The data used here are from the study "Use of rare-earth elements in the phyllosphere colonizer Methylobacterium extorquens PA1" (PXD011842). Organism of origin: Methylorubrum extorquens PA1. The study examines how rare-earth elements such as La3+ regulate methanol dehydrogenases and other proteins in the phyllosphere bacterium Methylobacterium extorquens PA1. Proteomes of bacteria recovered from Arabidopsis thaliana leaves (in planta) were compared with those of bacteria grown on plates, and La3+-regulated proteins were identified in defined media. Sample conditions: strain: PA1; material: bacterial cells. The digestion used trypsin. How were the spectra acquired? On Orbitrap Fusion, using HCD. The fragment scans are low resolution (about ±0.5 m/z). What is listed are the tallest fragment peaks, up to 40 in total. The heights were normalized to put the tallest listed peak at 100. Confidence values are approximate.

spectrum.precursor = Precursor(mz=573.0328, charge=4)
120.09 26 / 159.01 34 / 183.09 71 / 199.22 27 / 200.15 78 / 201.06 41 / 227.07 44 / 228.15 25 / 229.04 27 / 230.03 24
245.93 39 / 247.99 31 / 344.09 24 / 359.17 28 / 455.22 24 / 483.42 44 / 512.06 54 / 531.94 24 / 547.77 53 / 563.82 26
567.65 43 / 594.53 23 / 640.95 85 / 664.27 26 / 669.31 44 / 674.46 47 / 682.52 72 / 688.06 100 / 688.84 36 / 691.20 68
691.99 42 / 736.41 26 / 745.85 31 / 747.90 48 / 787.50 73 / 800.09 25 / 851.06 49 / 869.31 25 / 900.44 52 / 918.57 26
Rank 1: QVPEVELLTWAGHC[+57.0215]EVHER
Confidence: very strong
Mods: carbamidomethylation on C14 | Elemental formula: C100H153N29O31S | Calculated mass: 2288.1008 Da | Cleavages seen: 8 of 18 | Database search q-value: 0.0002 | Taxon: Methylorubrum extorquens | Residues the ladder does not order: Q1-V2, P3-E4, E6-L7, A11-C14, E15-R19
Peak assignments:
120.09 26 <?> / 159.01 34 <W immonium> / 183.09 71 <?> / 199.22 27 <?> / 200.15 78 <a2> / 201.06 41 <?> / 227.07 44 <?> / 228.15 25 <?> / 229.04 27 <?> / 230.03 24 <?>
245.93 39 <?> / 247.99 31 <?> / 344.09 24 <?> / 359.17 28 <?> / 455.22 24 <?> / 483.42 44 <?> / 512.06 54 <?> / 531.94 24 <?> / 547.77 53 <y9²⁺> / 563.82 26 <?>
567.65 43 <?> / 594.53 23 <?> / 640.95 85 <y10²⁺> / 664.27 26 <b6-H2O> / 669.31 44 <y5> / 674.46 47 <?> / 682.52 72 <b6 or y11-H2O²⁺> / 688.06 100 <y17³⁺> / 688.84 36 <?> / 691.20 68 <y11²⁺>
691.99 42 <?> / 736.41 26 <?> / 745.85 31 <?> / 747.90 48 <y12²⁺> / 787.50 73 <?> / 800.09 25 <?> / 851.06 49 <?> / 869.31 25 <y14²⁺> / 900.44 52 <?> / 918.57 26 <y15²⁺>